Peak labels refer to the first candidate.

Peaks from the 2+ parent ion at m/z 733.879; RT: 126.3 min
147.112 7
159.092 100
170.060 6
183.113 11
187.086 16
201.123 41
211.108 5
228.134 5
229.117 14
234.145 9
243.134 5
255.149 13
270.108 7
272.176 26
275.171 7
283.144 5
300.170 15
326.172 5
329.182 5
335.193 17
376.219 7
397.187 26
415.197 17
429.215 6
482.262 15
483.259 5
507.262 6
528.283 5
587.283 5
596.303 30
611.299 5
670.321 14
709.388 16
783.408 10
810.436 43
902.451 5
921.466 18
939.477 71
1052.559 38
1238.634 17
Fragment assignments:
147.112 → y1
234.145 → y2
335.193 → y3
482.262 → y4
596.303 → y5
709.388 → y6
810.436 → y7
939.477 → y8
1052.559 → y9
1238.634 → y10
229.117 → b2
415.197 → b3
528.283 → b4
921.466 → y8-H2O
211.108 → b2-H2O
397.187 → b3-H2O
201.123 → a2
228.134 → IN internal
243.134 → LE internal
272.176 → WL-CO internal
300.170 → WL internal
329.182 → TIN internal
429.215 → WLE internal
159.092 → immonium W
ID: EVWLETINFTSK (prob. 0.99)
Modifications: none; Formula: C68H103N15O21; Theoretical neutral mass: 1465.7453 Da; Share of listed intensity explained: 81%; Cleavages seen: 10 of 11; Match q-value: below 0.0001; Neutral mass: 1465.743 Da; Order taken from the database: E1-V2

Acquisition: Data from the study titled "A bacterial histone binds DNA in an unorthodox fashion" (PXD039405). Sample conditions: organism: Bdellovibrio bacteriovorus; material: cells; extract: whole cell extract; method: Q Exactive, HCD, 120 min gradient. The proteins had been digested by trypsin. Ions fragmented via HCD.